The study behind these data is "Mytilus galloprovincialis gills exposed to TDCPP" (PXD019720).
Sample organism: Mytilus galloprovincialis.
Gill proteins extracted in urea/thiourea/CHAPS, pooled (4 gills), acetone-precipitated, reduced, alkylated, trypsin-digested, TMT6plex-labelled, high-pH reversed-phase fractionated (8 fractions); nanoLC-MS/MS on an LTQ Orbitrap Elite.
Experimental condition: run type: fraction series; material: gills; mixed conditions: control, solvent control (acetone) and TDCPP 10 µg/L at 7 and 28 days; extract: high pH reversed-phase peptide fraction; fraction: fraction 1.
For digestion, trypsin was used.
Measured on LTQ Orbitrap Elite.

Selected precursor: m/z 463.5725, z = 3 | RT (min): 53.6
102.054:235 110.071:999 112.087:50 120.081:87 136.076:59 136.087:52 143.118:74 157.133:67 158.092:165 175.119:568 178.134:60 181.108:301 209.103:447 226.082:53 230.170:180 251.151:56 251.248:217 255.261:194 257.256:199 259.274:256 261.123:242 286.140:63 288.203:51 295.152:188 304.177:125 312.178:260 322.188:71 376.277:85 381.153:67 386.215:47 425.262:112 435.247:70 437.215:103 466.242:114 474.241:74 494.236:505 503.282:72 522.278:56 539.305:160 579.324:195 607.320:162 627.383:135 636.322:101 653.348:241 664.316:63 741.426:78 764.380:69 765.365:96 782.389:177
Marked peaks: imm. E (102.054), imm. H (110.071), imm. R-NH3 (112.087), y1-NH3 (158.092), y1 (175.119), a2 (181.108), b2 (209.103), internal-LH (251.151), internal-LDG (286.140), y2-NH3 (295.152), b3-H2O (304.177), y2 (312.178), b3 (322.188), y3 (425.262), b4 (437.215), a5 (466.242), b5 (494.236), y4-NH3 (522.278), y4 (539.305), a6 (579.324), b6 (607.320), y5-NH3 (636.322), y5 (653.348), y6-H2O (764.380), y6-NH3 (765.365), y6 (782.389)
Call: HALDGLENNLHR
ID confidence: secure
Molecular formula: C58H93N21O19
Precursor error: +0.0 ppm
Intensity explained: 69%
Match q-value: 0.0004
Protein: Tektin (MGAL_10B039022, A0A8B6CY60)
Taxon: Mytilus galloprovincialis
Neutral mass: 1387.696 Da